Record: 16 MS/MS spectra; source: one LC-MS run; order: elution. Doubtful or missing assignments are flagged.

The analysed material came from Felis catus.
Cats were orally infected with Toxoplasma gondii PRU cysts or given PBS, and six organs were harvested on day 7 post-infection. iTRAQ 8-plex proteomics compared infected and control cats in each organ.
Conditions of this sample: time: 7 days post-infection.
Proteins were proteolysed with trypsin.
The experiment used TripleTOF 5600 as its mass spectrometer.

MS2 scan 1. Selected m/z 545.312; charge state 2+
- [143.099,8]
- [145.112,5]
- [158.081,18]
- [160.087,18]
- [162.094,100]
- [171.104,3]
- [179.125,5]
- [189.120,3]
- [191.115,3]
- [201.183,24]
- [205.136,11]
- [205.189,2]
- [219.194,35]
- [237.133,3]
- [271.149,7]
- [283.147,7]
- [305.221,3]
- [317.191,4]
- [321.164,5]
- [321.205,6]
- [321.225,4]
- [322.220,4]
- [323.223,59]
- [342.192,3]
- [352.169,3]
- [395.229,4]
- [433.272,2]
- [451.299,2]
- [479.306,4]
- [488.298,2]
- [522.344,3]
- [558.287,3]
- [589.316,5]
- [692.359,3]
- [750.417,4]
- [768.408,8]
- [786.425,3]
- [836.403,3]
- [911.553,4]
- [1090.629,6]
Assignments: -
Rank 1: unassigned
Neutral mass: 1088.609 Da

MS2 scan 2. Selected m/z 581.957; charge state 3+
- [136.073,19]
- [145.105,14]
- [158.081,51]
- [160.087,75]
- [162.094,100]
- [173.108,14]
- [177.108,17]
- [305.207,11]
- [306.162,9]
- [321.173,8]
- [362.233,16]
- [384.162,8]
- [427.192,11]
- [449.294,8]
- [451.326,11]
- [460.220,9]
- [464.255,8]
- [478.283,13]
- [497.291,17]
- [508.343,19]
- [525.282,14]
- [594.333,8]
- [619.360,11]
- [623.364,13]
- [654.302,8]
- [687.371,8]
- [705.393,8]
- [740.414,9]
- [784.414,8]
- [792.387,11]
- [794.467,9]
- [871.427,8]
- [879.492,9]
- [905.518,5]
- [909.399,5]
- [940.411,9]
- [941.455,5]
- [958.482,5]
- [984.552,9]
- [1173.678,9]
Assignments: -
Rank 1: no reliable match
Neutral mass: 1742.849 Da

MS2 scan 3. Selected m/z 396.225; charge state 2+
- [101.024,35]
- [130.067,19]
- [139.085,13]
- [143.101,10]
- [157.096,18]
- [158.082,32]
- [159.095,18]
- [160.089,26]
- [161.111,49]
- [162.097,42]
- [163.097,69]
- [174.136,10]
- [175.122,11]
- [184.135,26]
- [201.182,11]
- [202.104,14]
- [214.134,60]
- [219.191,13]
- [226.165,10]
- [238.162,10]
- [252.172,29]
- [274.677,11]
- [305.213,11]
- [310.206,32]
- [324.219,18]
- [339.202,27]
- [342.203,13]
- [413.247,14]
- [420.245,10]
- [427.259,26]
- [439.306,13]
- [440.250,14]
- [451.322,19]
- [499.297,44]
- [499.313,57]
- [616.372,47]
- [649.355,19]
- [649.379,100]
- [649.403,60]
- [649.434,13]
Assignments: -
Rank 1: unassigned
Neutral mass: 790.435 Da

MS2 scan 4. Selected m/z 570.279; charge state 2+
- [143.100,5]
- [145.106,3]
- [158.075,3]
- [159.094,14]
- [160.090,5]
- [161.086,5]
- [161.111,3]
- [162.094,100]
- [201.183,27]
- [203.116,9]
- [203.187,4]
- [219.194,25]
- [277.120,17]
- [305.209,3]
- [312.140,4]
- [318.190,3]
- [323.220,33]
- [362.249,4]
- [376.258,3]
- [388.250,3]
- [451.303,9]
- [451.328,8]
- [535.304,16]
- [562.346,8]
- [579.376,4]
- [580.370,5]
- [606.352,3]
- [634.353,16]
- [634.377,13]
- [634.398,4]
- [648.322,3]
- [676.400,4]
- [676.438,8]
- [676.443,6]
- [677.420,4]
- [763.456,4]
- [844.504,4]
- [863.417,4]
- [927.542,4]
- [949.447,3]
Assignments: -
Rank 1: none found
Neutral mass: 1138.543 Da

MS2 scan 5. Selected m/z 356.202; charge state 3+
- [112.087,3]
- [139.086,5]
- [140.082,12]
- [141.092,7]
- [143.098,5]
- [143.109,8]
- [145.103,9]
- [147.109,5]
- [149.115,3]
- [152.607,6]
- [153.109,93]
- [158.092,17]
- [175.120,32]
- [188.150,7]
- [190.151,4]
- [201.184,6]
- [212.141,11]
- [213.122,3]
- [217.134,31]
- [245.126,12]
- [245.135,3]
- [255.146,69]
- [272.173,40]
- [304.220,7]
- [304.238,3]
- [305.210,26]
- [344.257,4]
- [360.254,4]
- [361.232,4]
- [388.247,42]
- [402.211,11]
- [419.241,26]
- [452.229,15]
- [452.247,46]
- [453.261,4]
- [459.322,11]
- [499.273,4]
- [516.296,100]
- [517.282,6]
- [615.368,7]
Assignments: -
Rank 1: unknown
Neutral mass: 1065.584 Da

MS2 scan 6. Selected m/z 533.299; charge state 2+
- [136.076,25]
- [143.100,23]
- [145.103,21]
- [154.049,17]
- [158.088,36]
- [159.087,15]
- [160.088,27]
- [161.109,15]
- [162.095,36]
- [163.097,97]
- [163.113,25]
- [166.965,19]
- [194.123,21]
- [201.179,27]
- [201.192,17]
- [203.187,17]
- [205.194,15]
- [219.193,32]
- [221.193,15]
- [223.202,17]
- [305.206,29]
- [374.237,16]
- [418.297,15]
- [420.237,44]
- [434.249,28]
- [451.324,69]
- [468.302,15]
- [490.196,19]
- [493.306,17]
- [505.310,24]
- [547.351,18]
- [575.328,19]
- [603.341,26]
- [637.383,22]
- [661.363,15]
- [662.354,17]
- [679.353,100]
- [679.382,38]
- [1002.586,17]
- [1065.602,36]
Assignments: -
Rank 1: unidentified
Neutral mass: 1064.583 Da

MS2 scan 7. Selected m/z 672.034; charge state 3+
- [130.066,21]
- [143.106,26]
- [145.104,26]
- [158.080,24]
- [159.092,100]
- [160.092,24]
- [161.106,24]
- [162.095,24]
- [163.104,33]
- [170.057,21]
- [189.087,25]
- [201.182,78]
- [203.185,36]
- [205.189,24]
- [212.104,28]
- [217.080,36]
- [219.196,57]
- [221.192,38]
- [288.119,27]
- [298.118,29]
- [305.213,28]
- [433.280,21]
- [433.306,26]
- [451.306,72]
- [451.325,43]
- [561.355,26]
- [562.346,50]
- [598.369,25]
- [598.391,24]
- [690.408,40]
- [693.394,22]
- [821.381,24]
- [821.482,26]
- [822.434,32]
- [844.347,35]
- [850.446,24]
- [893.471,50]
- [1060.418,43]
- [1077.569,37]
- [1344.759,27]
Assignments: -
Rank 1: no reliable match
Neutral mass: 2013.080 Da

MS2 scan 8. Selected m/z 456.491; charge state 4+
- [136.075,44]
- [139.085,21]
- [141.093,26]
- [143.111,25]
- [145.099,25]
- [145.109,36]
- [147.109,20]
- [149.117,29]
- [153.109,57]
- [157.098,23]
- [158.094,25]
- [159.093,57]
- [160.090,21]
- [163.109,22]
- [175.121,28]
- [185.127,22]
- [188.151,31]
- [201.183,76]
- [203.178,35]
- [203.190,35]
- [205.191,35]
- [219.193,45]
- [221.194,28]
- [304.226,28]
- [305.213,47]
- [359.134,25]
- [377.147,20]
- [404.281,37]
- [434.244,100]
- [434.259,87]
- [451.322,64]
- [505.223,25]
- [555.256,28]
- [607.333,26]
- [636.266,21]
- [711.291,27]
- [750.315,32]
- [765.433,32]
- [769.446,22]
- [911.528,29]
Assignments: -
Rank 1: none found
Neutral mass: 1821.935 Da

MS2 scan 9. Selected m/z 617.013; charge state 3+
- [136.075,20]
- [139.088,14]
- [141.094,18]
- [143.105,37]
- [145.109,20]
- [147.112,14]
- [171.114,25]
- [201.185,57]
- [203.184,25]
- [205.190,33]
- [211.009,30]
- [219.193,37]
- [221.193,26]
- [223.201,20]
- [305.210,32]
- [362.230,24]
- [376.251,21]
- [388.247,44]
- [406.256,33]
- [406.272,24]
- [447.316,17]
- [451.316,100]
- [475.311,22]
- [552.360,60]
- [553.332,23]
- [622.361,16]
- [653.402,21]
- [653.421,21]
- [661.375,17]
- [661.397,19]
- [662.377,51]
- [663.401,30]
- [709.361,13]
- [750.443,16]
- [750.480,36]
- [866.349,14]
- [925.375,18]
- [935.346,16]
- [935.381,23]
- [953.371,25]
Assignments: -
Rank 1: no reliable match
Neutral mass: 1848.017 Da

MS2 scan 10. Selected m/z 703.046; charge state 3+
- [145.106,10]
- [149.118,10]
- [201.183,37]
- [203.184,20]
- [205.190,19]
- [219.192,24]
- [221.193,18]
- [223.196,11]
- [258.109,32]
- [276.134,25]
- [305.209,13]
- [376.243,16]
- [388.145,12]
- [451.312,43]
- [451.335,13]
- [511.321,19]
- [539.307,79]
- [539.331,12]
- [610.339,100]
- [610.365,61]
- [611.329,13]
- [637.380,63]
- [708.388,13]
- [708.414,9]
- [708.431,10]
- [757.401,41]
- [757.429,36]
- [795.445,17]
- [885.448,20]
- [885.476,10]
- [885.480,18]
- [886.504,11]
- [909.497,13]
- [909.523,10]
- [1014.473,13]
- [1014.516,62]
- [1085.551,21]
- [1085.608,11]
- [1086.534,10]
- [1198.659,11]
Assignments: -
Rank 1: no peptide assigned
Neutral mass: 2106.116 Da

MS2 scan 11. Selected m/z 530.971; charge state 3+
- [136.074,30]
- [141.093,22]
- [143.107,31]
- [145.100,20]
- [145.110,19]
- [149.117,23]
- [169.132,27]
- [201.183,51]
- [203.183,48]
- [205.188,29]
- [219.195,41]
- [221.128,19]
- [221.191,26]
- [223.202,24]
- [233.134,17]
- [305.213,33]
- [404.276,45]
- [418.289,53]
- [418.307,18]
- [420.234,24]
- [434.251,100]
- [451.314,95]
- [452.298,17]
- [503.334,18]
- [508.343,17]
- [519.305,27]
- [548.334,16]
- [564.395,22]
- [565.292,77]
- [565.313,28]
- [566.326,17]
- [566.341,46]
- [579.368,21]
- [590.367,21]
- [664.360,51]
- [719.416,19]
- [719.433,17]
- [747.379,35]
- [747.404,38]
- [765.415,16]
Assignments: 451.314: y1 +K(+304.21) | 566.341: y2 +D | 434.251: b1 +(+304.21)-E | 565.292: b2 +M | 664.360: b3 +V | 548.334: y2-H2O | 305.213: tag ion
Rank 1: (+304.21)-EMVTFLDK(+304.21) (0.95)
Calculated monoisotopic mass: 1589.8948 Da
Protein match: AB hydrolase-1 domain-containing protein (EPHX2, A0ABI7ZL20)
Taxon: Felis catus
Neutral mass: 1589.891 Da

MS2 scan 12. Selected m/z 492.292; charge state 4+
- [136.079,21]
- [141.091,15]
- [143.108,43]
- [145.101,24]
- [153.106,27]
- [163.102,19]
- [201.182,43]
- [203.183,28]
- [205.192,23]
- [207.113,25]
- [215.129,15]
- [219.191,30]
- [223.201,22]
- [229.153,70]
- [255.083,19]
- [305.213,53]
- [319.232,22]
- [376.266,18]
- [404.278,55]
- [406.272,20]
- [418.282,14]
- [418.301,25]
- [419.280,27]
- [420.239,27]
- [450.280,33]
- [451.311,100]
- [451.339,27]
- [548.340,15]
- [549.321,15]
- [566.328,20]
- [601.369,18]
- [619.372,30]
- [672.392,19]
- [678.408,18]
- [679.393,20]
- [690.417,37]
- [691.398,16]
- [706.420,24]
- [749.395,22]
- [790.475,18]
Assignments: -
Rank 1: not identified
Neutral mass: 1965.139 Da

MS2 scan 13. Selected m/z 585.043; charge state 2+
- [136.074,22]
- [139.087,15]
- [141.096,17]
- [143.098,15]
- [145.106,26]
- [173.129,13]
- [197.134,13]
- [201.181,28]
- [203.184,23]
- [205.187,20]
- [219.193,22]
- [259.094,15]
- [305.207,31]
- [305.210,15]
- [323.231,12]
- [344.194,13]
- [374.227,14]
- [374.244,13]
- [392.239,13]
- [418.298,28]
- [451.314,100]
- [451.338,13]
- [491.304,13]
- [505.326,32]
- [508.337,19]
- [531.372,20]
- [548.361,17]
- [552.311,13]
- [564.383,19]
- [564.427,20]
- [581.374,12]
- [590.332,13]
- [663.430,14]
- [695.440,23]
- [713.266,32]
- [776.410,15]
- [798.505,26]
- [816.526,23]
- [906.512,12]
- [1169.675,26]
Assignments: -
Rank 1: unidentified
Neutral mass: 1168.071 Da

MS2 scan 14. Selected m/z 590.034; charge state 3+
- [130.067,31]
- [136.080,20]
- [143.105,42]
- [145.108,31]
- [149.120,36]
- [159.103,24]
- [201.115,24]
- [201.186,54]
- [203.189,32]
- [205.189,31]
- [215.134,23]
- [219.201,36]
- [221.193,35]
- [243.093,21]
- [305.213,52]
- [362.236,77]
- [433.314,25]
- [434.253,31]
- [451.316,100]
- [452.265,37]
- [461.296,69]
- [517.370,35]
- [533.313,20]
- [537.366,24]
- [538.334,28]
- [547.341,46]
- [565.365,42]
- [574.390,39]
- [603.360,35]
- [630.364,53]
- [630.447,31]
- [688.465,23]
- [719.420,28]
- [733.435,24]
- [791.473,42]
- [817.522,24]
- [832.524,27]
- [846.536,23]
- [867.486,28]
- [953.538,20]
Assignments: -
Rank 1: unknown
Neutral mass: 1767.080 Da

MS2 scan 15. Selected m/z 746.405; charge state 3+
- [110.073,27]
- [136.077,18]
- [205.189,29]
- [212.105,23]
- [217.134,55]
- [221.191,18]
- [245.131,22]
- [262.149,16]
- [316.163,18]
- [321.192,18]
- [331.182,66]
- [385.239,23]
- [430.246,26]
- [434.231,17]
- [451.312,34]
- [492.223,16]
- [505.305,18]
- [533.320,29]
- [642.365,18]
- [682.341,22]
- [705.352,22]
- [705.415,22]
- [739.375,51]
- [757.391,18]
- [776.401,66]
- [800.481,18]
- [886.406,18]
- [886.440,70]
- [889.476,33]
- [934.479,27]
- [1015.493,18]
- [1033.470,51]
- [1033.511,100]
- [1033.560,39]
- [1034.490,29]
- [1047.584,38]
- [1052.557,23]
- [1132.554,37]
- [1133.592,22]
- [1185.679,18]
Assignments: -
Rank 1: none found
Neutral mass: 2236.193 Da

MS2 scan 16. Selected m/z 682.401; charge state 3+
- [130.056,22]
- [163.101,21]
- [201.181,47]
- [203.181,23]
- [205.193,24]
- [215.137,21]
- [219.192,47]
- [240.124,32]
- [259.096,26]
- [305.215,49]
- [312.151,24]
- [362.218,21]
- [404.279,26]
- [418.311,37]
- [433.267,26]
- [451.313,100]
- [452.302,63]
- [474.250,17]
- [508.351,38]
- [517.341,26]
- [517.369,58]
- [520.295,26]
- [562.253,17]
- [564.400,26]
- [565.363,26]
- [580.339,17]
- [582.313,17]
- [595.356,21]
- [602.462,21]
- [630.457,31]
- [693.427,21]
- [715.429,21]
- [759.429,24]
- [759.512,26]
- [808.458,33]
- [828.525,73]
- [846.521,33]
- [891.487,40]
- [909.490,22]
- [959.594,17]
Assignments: 451.313: y1 +K(+304.21) | 404.279: b1 +(+304.21)-V | 517.369: b2 +I | 630.457: b3 +L | 846.521: b5 +ES | 959.594: b6 +L | 828.525: b5-H2O | 602.462: a3
Rank 1: (+304.21)-VILESLLSQYSGK(+304.21) (0.45)
Neutral mass: 2044.181 Da